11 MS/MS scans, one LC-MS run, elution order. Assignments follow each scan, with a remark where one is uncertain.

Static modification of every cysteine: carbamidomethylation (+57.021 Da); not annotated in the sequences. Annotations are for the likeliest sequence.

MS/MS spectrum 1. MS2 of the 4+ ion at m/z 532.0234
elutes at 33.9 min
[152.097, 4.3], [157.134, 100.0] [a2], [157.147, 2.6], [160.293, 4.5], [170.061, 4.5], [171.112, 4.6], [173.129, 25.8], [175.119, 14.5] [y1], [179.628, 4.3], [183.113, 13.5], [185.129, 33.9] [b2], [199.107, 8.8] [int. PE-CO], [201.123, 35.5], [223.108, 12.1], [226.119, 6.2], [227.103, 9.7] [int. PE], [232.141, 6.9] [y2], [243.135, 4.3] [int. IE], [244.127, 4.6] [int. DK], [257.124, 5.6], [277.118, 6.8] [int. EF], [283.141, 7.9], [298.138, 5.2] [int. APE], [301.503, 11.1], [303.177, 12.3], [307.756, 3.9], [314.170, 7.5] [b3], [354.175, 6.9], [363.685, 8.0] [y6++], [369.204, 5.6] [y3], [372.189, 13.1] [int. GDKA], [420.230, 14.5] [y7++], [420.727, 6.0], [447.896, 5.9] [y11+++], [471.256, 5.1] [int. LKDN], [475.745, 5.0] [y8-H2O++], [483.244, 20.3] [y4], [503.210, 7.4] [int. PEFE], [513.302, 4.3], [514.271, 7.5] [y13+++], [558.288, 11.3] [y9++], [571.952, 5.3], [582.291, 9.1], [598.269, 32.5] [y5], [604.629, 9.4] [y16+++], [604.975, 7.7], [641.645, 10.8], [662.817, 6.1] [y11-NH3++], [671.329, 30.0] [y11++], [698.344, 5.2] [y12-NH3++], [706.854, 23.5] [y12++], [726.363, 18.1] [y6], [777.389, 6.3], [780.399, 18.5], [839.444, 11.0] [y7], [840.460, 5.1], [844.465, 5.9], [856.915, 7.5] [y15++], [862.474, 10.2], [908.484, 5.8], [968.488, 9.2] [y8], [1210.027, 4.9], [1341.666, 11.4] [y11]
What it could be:
1. AIEVGDKAPEFELKDNHGR | 0.99
Elemental formula: C92H145N27O31 | Source protein: Peroxiredoxin (OGH68_10705, A0ABY6I4K8)

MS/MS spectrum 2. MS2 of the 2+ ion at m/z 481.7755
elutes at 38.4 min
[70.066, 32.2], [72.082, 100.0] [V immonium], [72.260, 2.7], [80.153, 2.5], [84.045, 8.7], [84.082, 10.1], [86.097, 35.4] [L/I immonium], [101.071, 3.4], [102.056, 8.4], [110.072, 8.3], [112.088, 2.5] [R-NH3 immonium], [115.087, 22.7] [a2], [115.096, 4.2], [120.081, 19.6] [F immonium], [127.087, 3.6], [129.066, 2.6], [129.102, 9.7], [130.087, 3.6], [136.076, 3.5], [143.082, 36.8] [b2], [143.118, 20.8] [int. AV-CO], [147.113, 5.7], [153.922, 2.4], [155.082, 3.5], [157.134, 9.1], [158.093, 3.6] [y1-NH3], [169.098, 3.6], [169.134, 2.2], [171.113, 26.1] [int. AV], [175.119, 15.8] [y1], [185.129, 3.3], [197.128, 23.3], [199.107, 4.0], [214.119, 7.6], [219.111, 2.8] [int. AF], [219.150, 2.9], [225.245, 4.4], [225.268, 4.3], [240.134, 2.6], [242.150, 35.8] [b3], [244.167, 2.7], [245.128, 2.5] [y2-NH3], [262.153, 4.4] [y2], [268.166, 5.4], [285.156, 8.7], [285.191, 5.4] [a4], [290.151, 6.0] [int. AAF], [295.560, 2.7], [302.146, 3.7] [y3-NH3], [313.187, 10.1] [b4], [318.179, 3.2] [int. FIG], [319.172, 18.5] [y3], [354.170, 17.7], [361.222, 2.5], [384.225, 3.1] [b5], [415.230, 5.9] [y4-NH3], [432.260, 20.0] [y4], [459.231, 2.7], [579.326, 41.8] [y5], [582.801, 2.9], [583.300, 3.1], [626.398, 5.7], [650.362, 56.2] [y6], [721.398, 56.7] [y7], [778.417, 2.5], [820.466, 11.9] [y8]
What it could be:
1. AAVAAFIGSR | 0.99
Elemental formula: C43H71N13O12

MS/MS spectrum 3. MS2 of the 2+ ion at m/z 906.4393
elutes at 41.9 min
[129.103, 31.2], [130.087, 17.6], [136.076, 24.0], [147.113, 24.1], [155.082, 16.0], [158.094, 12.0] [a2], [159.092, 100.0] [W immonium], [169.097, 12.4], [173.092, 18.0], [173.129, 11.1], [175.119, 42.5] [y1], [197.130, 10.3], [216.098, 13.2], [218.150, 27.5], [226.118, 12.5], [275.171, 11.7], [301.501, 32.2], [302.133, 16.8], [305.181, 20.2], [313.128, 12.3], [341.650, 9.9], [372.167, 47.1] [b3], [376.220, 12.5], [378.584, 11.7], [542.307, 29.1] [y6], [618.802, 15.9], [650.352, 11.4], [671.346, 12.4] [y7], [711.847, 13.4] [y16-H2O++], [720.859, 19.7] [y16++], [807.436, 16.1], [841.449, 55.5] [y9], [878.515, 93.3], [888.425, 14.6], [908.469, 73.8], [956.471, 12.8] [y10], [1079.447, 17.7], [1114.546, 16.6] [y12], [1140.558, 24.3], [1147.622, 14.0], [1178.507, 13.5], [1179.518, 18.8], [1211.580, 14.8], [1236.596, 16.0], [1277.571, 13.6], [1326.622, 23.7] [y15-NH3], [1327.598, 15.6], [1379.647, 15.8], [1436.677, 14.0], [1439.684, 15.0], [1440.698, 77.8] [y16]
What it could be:
1. NAWPGTASADGIEPVGGGR | 0.90
Elemental formula: C77H118N24O27

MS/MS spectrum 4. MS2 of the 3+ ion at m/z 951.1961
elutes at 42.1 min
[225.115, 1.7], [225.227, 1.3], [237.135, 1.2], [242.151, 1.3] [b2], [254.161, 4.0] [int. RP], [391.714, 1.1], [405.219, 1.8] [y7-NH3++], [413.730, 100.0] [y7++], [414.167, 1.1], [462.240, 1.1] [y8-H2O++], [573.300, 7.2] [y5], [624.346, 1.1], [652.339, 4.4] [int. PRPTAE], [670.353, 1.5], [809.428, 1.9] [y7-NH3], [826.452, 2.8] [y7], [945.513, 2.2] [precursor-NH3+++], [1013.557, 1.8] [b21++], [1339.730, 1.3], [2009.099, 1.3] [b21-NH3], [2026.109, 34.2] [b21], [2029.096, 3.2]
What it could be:
1. LQLAGHRPLALVGGATGQIGDPRPTAER | 0.60

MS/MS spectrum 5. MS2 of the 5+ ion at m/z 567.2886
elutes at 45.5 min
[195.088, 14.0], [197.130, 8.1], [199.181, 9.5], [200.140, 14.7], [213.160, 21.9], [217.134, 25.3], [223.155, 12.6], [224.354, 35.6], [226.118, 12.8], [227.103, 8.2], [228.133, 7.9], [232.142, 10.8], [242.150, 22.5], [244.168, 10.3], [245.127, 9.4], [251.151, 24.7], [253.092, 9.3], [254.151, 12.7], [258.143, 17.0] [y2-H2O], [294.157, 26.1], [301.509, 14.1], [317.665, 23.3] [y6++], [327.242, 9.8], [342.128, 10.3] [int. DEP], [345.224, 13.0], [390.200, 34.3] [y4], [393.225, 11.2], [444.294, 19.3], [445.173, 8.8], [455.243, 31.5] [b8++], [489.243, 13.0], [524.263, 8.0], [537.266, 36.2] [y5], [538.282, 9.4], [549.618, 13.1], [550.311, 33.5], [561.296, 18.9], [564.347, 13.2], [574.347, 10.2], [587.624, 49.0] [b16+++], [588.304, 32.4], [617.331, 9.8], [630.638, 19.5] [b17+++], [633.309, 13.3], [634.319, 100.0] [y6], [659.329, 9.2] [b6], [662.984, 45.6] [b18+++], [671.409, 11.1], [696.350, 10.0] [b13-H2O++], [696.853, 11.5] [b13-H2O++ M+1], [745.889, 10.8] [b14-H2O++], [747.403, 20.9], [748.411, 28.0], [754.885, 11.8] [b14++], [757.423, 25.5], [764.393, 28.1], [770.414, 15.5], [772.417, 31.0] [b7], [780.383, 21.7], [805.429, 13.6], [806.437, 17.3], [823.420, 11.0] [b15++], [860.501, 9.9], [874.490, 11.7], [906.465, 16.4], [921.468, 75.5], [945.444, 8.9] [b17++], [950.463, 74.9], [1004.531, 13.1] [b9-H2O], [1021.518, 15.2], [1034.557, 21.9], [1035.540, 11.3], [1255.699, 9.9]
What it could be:
1. RVNTGMIHINDGTVHDEPIVPFGGEK | 0.90
Elemental formula: C123H194N36O39S

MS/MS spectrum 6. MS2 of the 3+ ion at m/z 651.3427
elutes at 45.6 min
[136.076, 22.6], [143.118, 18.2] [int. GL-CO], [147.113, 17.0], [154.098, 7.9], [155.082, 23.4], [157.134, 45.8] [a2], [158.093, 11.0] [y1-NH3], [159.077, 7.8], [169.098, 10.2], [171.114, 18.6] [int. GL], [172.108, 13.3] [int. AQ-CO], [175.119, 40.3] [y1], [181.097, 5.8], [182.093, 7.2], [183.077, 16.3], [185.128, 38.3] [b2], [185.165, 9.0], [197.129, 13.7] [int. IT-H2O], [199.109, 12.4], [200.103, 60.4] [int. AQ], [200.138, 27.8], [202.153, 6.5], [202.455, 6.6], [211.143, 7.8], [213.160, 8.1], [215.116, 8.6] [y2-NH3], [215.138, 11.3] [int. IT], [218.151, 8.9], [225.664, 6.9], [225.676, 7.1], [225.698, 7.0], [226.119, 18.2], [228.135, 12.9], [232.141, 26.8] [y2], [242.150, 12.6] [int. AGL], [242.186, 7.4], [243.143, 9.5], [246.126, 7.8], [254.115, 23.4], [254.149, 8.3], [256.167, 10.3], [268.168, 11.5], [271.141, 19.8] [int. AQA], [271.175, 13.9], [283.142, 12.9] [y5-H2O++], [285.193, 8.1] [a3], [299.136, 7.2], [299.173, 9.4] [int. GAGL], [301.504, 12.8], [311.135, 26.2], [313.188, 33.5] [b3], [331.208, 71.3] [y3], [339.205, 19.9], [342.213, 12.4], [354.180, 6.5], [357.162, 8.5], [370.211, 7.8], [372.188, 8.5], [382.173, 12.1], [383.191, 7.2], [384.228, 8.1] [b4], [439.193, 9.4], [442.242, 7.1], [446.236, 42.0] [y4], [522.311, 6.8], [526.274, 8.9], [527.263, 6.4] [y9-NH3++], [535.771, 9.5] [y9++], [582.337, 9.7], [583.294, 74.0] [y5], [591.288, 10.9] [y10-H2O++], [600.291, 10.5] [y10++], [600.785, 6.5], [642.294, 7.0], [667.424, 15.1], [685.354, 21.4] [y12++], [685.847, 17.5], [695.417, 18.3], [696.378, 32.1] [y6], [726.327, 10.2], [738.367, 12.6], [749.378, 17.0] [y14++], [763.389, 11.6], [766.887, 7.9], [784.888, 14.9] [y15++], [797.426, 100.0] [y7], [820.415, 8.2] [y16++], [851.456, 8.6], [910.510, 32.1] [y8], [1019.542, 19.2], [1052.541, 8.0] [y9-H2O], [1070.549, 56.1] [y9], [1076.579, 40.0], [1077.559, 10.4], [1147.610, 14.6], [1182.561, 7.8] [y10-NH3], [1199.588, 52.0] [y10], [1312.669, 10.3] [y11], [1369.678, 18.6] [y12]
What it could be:
1. LAQAAGAGLECITLHDVGR | 0.99
Elemental formula: C82H138N26O27S

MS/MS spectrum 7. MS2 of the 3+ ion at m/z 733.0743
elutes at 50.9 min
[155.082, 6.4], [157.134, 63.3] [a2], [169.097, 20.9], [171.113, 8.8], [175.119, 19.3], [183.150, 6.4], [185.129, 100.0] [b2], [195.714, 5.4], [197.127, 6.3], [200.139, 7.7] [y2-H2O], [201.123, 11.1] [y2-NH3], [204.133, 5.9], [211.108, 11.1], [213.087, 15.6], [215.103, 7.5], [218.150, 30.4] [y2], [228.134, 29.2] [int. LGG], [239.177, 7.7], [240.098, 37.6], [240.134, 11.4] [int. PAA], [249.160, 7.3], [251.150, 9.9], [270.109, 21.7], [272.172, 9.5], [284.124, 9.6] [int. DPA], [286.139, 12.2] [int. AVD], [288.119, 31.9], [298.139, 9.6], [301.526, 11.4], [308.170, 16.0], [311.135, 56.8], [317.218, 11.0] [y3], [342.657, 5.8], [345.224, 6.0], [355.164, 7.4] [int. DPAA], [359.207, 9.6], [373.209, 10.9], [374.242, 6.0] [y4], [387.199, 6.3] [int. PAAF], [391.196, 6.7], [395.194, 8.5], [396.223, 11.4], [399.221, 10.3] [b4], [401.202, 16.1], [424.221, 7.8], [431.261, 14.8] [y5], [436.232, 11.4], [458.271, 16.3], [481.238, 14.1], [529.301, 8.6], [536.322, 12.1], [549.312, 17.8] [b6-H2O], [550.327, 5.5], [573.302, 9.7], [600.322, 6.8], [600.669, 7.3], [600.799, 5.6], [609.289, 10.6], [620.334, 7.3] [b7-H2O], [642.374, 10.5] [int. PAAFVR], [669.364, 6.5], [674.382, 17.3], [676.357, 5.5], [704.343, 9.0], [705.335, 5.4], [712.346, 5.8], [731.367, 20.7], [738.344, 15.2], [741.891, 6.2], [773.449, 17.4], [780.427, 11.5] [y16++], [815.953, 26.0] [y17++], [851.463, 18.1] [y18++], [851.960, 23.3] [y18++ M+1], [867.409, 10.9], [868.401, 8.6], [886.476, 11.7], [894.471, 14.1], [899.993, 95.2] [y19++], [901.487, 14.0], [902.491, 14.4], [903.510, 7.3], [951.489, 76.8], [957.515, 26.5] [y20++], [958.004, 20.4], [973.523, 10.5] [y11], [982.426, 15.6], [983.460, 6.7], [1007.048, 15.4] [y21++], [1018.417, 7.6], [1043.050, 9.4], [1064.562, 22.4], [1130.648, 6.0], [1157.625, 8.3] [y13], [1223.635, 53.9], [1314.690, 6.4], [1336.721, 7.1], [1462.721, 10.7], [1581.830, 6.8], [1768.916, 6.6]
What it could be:
1. LAVDPAAFVRPSPSSGTLGGVAK | 0.99
Elemental formula: C98H161N27O30
Likely co-fragmented peptide: ATDLLGGSVDYVVR, charge 2, m/z 732.89; its peaks: y1 175.119, b3 288.119, b4 401.202, y4 536.322, y8 894.471, y9 951.489

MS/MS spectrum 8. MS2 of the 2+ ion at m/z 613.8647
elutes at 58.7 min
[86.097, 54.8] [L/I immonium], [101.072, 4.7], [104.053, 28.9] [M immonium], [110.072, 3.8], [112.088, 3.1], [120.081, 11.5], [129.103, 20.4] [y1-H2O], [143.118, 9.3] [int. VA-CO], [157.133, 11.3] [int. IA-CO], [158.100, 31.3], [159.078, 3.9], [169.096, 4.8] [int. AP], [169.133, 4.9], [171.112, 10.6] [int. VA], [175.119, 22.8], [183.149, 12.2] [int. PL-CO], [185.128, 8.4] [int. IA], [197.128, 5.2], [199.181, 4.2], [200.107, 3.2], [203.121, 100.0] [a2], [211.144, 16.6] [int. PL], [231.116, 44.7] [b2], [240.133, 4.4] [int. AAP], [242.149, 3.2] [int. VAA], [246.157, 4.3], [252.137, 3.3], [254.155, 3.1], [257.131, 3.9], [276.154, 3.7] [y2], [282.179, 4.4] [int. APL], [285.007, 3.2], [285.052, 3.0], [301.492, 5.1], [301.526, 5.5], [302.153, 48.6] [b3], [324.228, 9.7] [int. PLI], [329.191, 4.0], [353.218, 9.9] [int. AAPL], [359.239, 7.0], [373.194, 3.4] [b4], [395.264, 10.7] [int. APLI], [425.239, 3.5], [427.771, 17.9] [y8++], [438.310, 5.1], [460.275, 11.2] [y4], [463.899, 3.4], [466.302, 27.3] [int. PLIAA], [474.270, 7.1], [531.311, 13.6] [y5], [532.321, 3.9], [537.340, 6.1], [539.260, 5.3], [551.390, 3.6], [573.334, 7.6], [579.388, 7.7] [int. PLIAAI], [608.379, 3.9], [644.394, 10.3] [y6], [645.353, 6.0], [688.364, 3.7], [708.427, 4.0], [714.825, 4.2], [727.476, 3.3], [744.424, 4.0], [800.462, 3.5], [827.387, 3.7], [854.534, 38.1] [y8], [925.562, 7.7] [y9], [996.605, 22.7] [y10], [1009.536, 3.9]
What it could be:
1. MVAAPLIAAIEK | 0.99
Elemental formula: C56H99N13O15S | Source protein: ATP synthase gamma chain (atpG, A0ABY6IES3)

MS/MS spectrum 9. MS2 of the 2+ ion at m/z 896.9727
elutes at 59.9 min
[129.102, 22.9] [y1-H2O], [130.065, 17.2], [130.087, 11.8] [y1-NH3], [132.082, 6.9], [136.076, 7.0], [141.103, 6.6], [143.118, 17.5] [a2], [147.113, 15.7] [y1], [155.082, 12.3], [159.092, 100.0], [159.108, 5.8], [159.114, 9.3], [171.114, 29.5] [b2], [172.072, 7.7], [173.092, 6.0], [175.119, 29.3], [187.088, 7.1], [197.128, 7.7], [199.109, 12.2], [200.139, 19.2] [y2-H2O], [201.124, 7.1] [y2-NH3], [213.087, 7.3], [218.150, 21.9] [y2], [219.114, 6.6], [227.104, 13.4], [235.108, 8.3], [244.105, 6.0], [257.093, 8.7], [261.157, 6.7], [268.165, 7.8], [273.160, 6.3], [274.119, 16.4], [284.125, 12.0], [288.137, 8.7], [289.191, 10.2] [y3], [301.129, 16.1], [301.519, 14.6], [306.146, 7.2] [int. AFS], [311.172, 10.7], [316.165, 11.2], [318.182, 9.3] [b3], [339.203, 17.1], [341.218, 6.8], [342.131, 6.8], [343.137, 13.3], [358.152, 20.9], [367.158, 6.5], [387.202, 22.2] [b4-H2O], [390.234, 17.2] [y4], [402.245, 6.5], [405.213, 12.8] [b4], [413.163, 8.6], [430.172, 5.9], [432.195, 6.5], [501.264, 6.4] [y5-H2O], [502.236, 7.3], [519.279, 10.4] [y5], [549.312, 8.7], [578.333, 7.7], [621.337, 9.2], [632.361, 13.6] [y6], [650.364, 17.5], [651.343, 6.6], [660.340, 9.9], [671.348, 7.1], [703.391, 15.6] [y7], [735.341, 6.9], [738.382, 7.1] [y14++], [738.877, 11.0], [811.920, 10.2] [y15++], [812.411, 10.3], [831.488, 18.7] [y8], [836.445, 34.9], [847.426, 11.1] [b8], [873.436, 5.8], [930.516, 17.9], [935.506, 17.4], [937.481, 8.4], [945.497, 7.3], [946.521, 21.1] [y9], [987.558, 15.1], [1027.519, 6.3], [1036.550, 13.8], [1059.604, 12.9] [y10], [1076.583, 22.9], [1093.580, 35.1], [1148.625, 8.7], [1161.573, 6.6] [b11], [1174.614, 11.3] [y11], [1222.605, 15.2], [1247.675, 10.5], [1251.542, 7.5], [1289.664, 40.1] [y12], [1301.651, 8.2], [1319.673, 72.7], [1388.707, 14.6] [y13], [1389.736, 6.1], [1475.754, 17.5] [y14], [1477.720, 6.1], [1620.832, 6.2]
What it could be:
1. VAFSVDDIDKALETAAK | 0.99
Elemental formula: C79H129N19O28
Likely co-fragmented peptide: WSSNPEGTVWTFNLR, charge 2, m/z 897.43; its peaks: y1 175.119, b2 274.119, y3 402.245, y4 549.312, y5 650.364, y6 836.445, y7 935.506, y8 1036.550, y9 1093.580, y11 1319.673

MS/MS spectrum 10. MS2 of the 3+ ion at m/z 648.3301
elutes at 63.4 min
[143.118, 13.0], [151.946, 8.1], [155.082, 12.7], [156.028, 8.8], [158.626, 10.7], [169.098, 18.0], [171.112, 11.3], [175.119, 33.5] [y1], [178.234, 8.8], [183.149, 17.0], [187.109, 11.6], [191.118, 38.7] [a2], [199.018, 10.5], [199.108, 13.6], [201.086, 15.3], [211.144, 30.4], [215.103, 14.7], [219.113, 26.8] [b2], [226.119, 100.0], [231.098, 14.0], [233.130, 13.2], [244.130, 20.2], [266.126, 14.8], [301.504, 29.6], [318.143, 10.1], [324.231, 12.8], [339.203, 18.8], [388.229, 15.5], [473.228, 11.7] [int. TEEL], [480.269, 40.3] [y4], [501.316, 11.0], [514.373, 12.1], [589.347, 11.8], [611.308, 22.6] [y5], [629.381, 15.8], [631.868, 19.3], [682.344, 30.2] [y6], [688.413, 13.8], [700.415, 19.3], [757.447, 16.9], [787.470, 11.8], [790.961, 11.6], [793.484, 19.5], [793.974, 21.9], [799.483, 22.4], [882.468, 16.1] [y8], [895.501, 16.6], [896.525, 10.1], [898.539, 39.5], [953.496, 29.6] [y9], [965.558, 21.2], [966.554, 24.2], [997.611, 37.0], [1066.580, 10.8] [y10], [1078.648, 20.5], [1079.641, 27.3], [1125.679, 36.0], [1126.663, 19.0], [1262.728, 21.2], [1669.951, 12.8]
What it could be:
1. FAEAVTEELASLAMPHAR | 0.90
Elemental formula: C85H135N23O27S

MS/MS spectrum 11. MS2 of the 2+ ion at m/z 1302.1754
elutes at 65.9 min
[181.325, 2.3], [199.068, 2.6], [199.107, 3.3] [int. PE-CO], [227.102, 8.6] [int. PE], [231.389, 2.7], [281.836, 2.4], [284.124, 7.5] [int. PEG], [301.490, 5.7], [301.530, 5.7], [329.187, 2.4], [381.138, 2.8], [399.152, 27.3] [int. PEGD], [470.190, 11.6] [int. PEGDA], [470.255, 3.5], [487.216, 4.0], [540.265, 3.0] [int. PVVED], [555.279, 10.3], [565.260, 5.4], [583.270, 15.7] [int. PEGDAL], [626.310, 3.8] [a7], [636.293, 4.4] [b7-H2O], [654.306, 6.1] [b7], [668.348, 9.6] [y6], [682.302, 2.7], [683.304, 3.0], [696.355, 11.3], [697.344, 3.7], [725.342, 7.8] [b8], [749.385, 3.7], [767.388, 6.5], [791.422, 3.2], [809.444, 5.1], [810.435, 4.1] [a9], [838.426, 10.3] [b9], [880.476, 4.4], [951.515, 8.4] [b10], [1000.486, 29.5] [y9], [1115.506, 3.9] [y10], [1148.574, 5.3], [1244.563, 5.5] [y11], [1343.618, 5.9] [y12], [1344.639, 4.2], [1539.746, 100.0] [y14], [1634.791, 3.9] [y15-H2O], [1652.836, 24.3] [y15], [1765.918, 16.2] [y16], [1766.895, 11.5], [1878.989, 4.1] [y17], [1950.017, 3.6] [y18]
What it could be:
1. LAAPEGDALLLPVVEDGFQSTYAAR | 0.90
Elemental formula: C117H183N29O38

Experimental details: In terms of species, the sample is from Streptomyces peucetius subsp. caesius. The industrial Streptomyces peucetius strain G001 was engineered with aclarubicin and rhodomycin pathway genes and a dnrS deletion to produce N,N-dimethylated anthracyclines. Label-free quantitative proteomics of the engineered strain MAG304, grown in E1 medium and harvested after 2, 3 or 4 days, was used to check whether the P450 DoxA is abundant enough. Biomass lysed in SDS buffer, chloroform-methanol precipitation, RapiGest, DTT/iodoacetamide, trypsin digestion, StageTip C18 desalting; nanoLC (HSS T3 C18) on Q Exactive HF, positive DDA, MaxQuant LFQ. Digestion enzyme: trypsin. Which instrument and fragmentation? Q Exactive HF and HCD.